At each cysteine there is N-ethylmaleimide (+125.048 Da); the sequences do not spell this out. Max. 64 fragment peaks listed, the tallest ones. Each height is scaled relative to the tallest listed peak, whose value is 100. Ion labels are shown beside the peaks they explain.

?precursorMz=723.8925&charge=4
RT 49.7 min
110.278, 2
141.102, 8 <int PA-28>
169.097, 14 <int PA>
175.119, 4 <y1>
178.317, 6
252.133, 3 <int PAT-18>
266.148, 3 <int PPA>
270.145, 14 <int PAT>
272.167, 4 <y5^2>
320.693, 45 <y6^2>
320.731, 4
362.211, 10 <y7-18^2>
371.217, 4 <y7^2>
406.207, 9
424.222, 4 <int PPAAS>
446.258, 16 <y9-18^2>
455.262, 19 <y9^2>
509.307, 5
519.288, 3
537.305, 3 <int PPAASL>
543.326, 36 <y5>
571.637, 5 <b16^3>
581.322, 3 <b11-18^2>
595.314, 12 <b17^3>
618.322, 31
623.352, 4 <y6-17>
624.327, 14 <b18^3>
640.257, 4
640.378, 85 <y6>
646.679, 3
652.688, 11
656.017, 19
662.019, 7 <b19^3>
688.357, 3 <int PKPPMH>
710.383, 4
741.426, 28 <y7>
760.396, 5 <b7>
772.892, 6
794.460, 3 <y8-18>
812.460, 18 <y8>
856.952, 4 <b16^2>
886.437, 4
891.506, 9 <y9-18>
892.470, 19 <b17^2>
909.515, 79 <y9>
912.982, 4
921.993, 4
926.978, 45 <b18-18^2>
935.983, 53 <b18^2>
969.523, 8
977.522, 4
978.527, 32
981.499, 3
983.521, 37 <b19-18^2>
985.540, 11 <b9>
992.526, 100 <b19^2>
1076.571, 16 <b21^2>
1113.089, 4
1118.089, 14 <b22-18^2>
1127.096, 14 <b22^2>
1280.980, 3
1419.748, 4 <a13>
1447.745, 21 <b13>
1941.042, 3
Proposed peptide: SSTSLRQPKPPMHPPAASLPATPPASIR, 90%
Modifications: none
Elemental formula: C127H210N38O37S
Monoisotopic mass: 2891.5440 Da
Error: -1.1 ppm
Matched intensity: 82%
Cleavages seen: 12 of 27
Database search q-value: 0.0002
Protein match: GAF domain-containing protein (FGENESH: predicted gene_2.570, A0A0K3CAH2)
Position in protein: 467-494
Organism: Rhodotorula toruloides
Measured neutral mass: 2891.541 Da
Stretches of unproven order: S1-Q7, P8-K9, P10-H13, P14-A16, P24-I27

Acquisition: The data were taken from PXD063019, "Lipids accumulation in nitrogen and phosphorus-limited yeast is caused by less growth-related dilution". The study covers Yarrowia lipolytica and Rhodotorula toruloides. Sample conditions: strain: IFO0880; material: cells; method: label-free data-dependent acquisition, Orbitrap Fusion Lumos. Enzyme: trypsin. Fragmentation technique: HCD.